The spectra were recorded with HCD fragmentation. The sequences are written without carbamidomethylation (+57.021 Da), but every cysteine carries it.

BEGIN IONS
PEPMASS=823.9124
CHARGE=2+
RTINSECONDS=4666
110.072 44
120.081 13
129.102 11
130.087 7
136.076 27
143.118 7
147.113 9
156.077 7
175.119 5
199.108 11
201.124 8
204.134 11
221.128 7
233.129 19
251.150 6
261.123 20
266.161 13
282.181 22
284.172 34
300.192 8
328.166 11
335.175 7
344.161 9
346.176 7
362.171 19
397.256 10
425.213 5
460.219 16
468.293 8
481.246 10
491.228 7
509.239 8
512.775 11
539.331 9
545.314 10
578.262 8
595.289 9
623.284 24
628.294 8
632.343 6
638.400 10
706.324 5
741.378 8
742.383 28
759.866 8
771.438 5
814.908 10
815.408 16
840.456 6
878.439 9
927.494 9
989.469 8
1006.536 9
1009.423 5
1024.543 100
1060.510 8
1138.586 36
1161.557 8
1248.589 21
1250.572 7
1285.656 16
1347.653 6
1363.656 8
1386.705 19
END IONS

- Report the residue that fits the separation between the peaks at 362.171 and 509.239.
  They sit 147.068 apart, and that matches phenylalanine (F) (residue mass 147.068).

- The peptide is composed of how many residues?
  The peptide has 15 residues.

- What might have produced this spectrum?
  YPTFNPSSDVAALHK
Match confidence: firm, 99%

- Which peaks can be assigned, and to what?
  m/z 110.07: imm. H
m/z 120.08: imm. F
m/z 129.10: y1-H2O
m/z 130.09: y1-NH3
m/z 136.08: imm. Y
m/z 147.11: y1
m/z 199.11: internal PT
m/z 233.13: a2
m/z 251.15: internal LH
m/z 261.12: b2
m/z 266.16: y2-H2O
m/z 284.17: y2
m/z 328.17: internal PTF-H2O
m/z 344.16: b3-H2O
m/z 346.18: internal PTF
m/z 362.17: b3
m/z 397.26: y3
m/z 460.22: internal PTFN
m/z 468.29: y4
m/z 481.25: a4
m/z 491.23: b4-H2O
m/z 509.24: b4
m/z 512.78: y10++
m/z 539.33: y5
m/z 595.29: a5
m/z 623.28: b5
m/z 638.40: y6
m/z 742.38: y14++
m/z 814.91: precursor-H2O++
m/z 815.41: precursor-NH3++
m/z 840.46: y8
m/z 927.49: y9
m/z 1006.54: y10-H2O
m/z 1009.42: b9
m/z 1024.54: y10
m/z 1138.59: y11
m/z 1250.57: b12
m/z 1285.66: y12
m/z 1363.66: b13
m/z 1386.71: y13